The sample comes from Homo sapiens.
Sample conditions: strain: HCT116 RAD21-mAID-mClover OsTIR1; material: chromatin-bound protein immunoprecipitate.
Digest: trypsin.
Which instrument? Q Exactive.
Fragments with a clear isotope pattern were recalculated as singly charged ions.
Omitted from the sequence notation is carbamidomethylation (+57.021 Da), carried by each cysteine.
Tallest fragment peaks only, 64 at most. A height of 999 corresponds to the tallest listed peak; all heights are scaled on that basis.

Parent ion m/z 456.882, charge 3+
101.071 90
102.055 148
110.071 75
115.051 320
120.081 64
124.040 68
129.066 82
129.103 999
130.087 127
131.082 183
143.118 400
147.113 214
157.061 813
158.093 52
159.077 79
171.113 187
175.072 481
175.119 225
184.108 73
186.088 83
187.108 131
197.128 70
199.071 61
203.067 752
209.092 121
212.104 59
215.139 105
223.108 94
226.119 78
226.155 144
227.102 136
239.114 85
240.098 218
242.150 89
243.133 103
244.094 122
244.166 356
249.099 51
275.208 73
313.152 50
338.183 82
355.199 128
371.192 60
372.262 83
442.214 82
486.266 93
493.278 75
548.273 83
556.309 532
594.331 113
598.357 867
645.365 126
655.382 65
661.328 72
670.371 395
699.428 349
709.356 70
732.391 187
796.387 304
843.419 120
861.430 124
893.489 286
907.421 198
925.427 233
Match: SDAGLESDTAM(+15.99)KK
Reliability: confident, 99%
Modifications: oxidation on M11; Intensity explained: 36%; Cleavages seen: 9 of 12; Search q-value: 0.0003; Protein: Nucleolar RNA helicase 2 (DDX21, Q9NR30); Location: 7-19; Protein's organism: Homo sapiens; Measured neutral mass: 1367.624 Da
Annotation: y1-H2O at 129.103, b2 at 203.067, a2 at 175.072, y7 at 796.387, y8 at 925.427, y1 at 147.113, y8-H2O at 907.421, y7-CH4SO at 732.391, Imm-E at 102.055, y1-NH3 at 130.087, y8-CH4SO at 861.430, internal-DAG at 244.094, y5 at 594.331, internal-AGL at 242.150, y10^2 at 548.273, y4 at 493.278, y2 at 275.208, y6 at 709.356, internal-AGLE at 371.192